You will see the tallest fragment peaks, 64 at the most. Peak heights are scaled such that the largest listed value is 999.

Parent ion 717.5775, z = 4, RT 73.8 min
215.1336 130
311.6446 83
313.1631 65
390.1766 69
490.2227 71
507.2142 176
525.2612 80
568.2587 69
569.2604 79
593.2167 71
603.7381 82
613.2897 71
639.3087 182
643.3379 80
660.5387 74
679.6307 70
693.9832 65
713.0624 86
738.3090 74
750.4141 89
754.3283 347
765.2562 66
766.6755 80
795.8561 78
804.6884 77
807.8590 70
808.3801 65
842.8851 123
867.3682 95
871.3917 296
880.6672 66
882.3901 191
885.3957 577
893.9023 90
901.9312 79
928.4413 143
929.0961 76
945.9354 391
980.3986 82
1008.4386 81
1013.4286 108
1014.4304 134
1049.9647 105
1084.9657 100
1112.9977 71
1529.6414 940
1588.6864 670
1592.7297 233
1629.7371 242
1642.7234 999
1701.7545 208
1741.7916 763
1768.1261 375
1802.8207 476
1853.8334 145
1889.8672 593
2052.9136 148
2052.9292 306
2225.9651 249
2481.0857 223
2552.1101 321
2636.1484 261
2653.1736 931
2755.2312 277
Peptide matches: {"LTTAANAGDYSTLPDIVLMQDNSYQK with a calcium ion in place of two protons (+37.947 Da); the site is not settled": "high"}
Precursor neutral mass: 2866.281 Da
Fragment matches: y5-NH3^2 311.6446, y8^2 507.2142, y4 525.2612, y10^2 613.2897, y5 639.3087, b7 643.3379, y6 754.3283, y14-NH3^2 842.8851, y7 882.3901, y15^2 901.9312, y8 1013.4286, y8 13C 1014.4304, y19^2 1112.9977, b15 1529.6414, y13 1588.6864, b16 1642.7234, y14 1701.7545, b17 1741.7916, y15 1802.8207, y16 1889.8672, y17 2052.9292, y22 2481.0857, y23 2552.1101, y24-NH3 2636.1484, y24 2653.1736

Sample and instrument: Protein cleavage by trypsin.